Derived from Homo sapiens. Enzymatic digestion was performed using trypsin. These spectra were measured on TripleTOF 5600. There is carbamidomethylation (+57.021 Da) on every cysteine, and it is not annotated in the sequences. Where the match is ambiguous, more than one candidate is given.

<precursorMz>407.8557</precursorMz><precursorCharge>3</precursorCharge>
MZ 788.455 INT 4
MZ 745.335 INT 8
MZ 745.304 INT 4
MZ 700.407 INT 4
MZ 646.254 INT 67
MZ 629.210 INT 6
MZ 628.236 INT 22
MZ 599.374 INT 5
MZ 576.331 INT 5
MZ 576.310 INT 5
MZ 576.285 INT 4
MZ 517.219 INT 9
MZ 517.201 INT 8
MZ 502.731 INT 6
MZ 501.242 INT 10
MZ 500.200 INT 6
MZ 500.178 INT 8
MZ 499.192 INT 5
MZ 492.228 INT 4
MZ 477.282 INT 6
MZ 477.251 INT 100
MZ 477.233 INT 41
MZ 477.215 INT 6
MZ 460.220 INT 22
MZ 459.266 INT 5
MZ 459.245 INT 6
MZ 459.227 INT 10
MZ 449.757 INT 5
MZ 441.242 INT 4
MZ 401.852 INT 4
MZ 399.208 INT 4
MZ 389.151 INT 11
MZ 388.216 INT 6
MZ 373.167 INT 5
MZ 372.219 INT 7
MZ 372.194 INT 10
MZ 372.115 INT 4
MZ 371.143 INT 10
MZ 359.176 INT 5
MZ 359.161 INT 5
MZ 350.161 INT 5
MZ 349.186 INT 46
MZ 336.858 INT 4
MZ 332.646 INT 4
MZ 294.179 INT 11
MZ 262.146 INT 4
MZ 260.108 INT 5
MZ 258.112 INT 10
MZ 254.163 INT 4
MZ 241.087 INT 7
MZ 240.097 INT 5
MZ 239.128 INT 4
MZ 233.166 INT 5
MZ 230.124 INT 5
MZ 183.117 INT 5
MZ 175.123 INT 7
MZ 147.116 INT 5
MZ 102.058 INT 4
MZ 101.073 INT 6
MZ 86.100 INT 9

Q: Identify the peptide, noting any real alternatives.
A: QEMQEVQSSR (99%)

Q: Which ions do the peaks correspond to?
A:
646.254	b5
349.186	y3
477.233	y4
460.220	y4-NH3
628.236	b5-H2O
389.151	b3
459.227	y4-H2O
371.143	b3-H2O
258.112	b2
500.178	b4-NH3
517.201	b4
499.192	b4-H2O
260.108	internal MQ
240.097	b2-H2O
576.310	y5
745.304	b6
239.128	y4 2+
401.852	prec-H2O 3+

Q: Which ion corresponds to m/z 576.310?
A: That's y5 at m/z 576.310, in other words the last 5 residues (VQSSR), charge 1+.

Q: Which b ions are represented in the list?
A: b2, b3, b4, b5 and b6.

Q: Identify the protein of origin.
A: Heterogeneous nuclear ribonucleoproteins A2/B1 (HNRNPA2B1, P22626), residues 191 to 200.

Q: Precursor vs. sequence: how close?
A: A theoretical m/z of 407.8558 puts the error at -0.2 ppm.